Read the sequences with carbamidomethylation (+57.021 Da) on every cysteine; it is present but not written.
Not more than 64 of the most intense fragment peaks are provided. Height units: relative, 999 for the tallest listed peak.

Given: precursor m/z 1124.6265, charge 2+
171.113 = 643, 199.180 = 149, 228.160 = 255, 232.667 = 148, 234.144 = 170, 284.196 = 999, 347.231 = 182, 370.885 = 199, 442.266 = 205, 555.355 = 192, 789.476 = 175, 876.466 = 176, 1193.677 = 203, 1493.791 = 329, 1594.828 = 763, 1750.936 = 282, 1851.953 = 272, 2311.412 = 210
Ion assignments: 234.144 is y2 | 347.231 is y3 | 789.476 is y7 | 1193.677 is y11 | 1493.791 is y14 | 1594.828 is y15 | 1750.936 is y17 | 1851.953 is y18 | 171.113 is b2 | 284.196 is b3 | 555.355 is b6
Best match: VALITGVTGQDGAYLSELLLSK
Confidence in the match: 0.99
Alternative assignments: nothing close
Mods: none | Elemental formula: C101H170N24O33 | Mass error: +1.0 ppm | Matched intensity: 76% | From protein: GDP-mannose 4,6-dehydratase (gmd, A0A0H3C5Y5) | Organism: Caulobacter vibrioides

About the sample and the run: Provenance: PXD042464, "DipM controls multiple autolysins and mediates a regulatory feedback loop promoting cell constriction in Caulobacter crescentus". Species sampled: Caulobacter vibrioides. Proteins were proteolysed with trypsin. The measurements used Q Exactive Plus as the mass spectrometer and HCD for fragmentation.